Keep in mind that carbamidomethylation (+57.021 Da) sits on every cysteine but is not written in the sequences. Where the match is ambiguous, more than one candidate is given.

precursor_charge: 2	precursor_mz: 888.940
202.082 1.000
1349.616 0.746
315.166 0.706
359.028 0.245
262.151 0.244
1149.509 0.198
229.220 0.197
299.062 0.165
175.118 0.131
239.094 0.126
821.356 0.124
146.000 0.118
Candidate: SNLISITNIQNSDDSR
Estimated confidence: 90%
Mods: none | Formula: C71H121N23O30 | Theoretical neutral mass: 1775.8650 Da | Backbone bonds with an ion: 6 of 15 | Taxon: Caenorhabditis elegans | Observed mass: 1775.865 Da | Stretches of unproven order: S1-N2, S5-I6, T7-D14
Fragment matches:
* 202.082 = b(2)
* 1349.616 = y(12)
* 315.166 = b(3)
* 262.151 = y(2)
* 1149.509 = y(10)
* 175.118 = y(1)

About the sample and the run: Sample: Caenorhabditis elegans. Young adult worms sonicated in PTS buffer; biotinylated proteins enriched on streptavidin agarose; reduced, alkylated, trypsin digested, detergent removed, C18 desalted. Sample details: material: whole animals, neuronal proteins labelled by TurboID; genotype: pan-neuronal pkc-1(A160E) gain of function; pan-neuronal TurboID; time: young adult; extract: streptavidin-enriched proteins, total peptides. Digestion of the proteins employed trypsin. Acquired on Q Exactive HF with HCD.